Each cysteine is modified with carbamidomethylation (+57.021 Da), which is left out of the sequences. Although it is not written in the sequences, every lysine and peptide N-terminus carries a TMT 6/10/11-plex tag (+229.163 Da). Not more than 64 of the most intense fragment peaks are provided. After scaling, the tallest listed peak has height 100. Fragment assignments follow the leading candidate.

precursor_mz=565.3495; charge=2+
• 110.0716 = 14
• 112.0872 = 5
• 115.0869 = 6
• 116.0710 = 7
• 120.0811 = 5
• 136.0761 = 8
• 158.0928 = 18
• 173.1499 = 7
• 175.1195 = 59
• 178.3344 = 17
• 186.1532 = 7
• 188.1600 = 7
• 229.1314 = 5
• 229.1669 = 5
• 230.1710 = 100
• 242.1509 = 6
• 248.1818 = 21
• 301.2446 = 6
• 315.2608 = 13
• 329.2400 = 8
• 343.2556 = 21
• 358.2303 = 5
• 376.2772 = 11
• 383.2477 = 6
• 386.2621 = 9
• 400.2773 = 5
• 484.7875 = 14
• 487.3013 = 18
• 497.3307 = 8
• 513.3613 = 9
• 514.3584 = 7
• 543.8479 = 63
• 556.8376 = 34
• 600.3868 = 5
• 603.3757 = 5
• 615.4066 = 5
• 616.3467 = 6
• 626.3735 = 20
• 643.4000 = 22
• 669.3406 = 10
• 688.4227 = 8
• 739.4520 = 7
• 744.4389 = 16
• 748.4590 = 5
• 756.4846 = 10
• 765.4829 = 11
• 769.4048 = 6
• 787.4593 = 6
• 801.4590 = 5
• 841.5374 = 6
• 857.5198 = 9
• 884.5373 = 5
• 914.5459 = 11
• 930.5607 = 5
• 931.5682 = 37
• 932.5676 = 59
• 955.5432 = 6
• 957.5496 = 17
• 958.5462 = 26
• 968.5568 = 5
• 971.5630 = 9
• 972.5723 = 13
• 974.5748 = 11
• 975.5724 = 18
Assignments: 175.1195 y1, 801.4590 y8, 329.2400 b1, 400.2773 b2, 513.3613 b3, 841.5374 b7, 158.0928 y1-17, 301.2446 a1, 556.8376 precursor-17^2+, 112.0872 Imm-R-17, 230.1710 tag ion
Leading candidate: VALVTGANR [0.95]
Modified residues: only the fixed ones | Formula: C46[13C]4H89N14[15N]O14 | Explained intensity: 28% | Protein's organism: Homo sapiens

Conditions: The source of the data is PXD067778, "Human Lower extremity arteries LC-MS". Sample organism: Homo sapiens. Recorded for this sample: material: lower extremity artery. The protein sample was treated with trypsin for digestion. Mass spectrometer: TripleTOF 5600. Fragmentation method: HCD.